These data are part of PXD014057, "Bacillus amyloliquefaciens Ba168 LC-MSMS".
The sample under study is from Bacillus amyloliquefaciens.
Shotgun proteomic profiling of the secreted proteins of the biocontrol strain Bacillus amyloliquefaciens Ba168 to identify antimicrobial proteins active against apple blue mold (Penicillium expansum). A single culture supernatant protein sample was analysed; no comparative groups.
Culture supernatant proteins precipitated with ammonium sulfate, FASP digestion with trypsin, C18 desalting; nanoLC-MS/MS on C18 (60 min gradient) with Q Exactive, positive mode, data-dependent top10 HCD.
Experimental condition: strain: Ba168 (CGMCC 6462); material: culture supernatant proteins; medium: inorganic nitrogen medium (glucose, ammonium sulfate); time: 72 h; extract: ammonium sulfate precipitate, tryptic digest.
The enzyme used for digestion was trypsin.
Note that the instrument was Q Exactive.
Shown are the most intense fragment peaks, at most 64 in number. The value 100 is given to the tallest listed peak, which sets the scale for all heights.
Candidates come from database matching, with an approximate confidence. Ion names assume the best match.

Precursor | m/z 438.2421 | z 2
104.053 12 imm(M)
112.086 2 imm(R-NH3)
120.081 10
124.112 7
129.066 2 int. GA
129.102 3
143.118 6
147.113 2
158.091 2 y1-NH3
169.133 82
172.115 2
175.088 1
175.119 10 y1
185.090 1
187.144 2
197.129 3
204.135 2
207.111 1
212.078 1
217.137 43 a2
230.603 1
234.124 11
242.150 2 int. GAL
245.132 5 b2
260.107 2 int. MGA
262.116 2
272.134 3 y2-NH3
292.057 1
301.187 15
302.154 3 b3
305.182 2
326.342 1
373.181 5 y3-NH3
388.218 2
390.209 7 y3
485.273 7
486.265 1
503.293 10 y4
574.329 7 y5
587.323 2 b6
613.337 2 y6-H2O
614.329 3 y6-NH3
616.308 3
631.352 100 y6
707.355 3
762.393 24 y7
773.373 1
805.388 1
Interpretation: LMGALTNR, probability 99%
Modified residues: none
Formula: C36H66N12O11S
Theoretical neutral mass: 874.4695 Da
Source protein: Divalent metal cation transporter MntH (mntH, A0AAP3YH50)
Species: Bacillus amyloliquefaciens
Precursor neutral mass: 874.470 Da